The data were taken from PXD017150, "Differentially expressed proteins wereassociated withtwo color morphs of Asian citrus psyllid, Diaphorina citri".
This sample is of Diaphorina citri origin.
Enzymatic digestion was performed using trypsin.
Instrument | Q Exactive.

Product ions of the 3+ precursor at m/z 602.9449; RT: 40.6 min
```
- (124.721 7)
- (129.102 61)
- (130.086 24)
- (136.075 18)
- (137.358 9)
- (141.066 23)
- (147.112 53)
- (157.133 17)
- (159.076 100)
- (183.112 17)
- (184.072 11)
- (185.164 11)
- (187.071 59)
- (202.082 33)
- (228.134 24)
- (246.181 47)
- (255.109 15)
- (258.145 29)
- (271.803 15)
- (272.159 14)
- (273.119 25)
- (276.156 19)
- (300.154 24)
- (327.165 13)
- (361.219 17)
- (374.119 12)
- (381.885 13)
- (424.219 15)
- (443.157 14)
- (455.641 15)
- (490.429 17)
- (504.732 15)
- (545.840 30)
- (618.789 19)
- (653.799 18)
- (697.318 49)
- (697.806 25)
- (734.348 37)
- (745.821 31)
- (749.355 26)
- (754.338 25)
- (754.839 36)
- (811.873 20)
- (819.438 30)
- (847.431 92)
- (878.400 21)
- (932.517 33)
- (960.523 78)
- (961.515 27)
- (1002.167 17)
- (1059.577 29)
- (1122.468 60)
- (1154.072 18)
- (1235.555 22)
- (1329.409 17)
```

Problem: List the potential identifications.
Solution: DALNSALDEEMARDEK
Match probability: 99%

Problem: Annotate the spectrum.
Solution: 129.10 y1-18, 130.09 y1-17, 147.11 y1, 159.08 a2, 187.07 b2, 255.11 NSA-18 internal, 258.15 y2-18, 272.16 a3, 273.12 NSA internal, 276.16 y2, 300.15 b3, 374.12 DEE internal, 653.80 y11^2+, 697.32 y12^2+, 745.82 y13-17^2+, 749.36 y6, 754.34 y13^2+, 754.84 y13^2+ isotope, 878.40 y7, 1122.47 y9, 1235.56 y10